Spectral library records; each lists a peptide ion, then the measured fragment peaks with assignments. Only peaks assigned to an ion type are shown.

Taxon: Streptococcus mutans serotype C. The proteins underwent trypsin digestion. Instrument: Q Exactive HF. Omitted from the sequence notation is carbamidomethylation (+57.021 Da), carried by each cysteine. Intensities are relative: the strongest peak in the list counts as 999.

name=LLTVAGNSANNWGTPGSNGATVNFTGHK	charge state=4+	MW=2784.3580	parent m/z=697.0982
1386.664	237 "y(14)"
1289.616	153 "y(13)"
1272.598	73 "y(13)-NH3"
1232.596	97 "y(12)"
1145.577	171 "y(11)"
1055.536	96 "b(11)"
1031.524	271 "y(10)"
974.508	147 "y(9)"
903.470	508 "y(8)"
802.419	276 "y(7)"
763.871	142 "y(16)-H2O^2+"
703.353	496 "y(6)"
693.841	999 "y(14)^2+"
684.837	181 "y(14)-H2O^2+"
645.315	42 "y(13)^2+"
616.806	68 "y(12)^2+"
589.312	189 "y(5)"
442.241	199 "y(4)"
409.282	143 "b(4)-H2O"
385.247	70 "internal LTVA"
356.156	104 "internal PGSN"
345.153	71 "internal WGT"
341.193	158 "y(3)"
328.224	199 "b(3)"
310.212	325 "b(3)-H2O"
284.172	94 "y(2)"
272.161	110 "internal TVA"
266.161	70 "y(2)-H2O"
254.150	70 "internal TVA-H2O"
243.109	42 "internal AGN"
242.113	79 "internal PGS"
227.175	380 "b(2)"
199.180	523 "a(2)"
Match probability: 0.99

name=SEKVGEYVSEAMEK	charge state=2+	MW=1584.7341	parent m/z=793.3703
1241.568	193 "y(11)"
1142.509	494 "y(10)"
956.435	129 "y(8)"
694.310	178 "y(6)"
607.277	40 "y(5)"
478.231	173 "y(4)"
444.245	249 "b(4)"
426.235	61 "b(4)-H2O"
407.195	54 "y(3)"
350.133	39 "internal GEY"
345.178	117 "b(3)"
288.120	49 "internal SEA"
276.155	49 "y(2)"
258.145	51 "y(2)-H2O"
217.082	62 "b(2)"
189.088	39 "a(2)"
147.113	45 "y(1)"
136.076	62 "Imm-Y"
129.102	999 "y(1)-H2O"
Match probability: 0.90

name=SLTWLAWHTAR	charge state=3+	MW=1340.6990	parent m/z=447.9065
854.461	368 "y(7)"
837.434	11 "y(7)-NH3"
741.377	414 "y(6)"
723.368	16 "y(6)-H2O"
670.342	219 "y(5)"
512.261	38 "y(8)-NH3^2+"
496.227	14 "internal AWHT"
484.262	263 "y(4)"
472.255	11 "internal TWLA"
467.237	18 "y(4)-NH3"
466.254	31 "y(4)-H2O"
427.737	69 "y(7)^2+"
401.217	61 "internal LTW"
383.209	12 "internal LTW-H2O"
347.202	148 "y(3)"
335.673	63 "y(5)^2+"
327.164	13 "y(5)-NH3^2+"
326.671	19 "y(5)-H2O^2+"
324.146	33 "internal WH"
302.172	14 "b(3)"
300.171	48 "internal WL"
288.134	333 "internal TW"
284.158	12 "b(3)-H2O"
272.176	78 "internal WL-CO"
270.123	39 "internal TW-H2O"
260.139	434 "internal TW-CO"
246.155	20 "y(2)"
242.635	58 "y(4)^2+"
239.113	15 "internal HT"
233.630	35 "y(4)-H2O^2+"
215.139	11 "internal LT"
201.123	163 "b(2)"
185.128	17 "internal LA"
175.118	106 "y(1)"
173.128	999 "a(2)"
159.091	259 "Imm-W"
157.133	31 "internal LA-CO"
110.072	90 "Imm-H"
Match probability: 0.99

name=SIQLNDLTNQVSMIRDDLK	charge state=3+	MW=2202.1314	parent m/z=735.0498
1419.701	163 "y(12)"
1318.668	201 "y(11)"
1076.566	198 "y(9)"
993.492	137 "y(17)-NH3^2+"
977.508	405 "y(8)"
937.978	69 "y(16)^2+"
890.461	55 "y(7)"
881.436	53 "y(15)^2+"
766.904	132 "y(13)^2+"
710.363	80 "y(12)^2+"
646.354	69 "y(5)"
343.161	154 "internal LND"
329.180	201 "b(3)"
260.196	290 "y(2)"
242.150	68 "internal IQ"
214.155	63 "internal IQ-CO"
201.123	291 "b(2)"
173.128	999 "a(2)"
Match probability: 0.99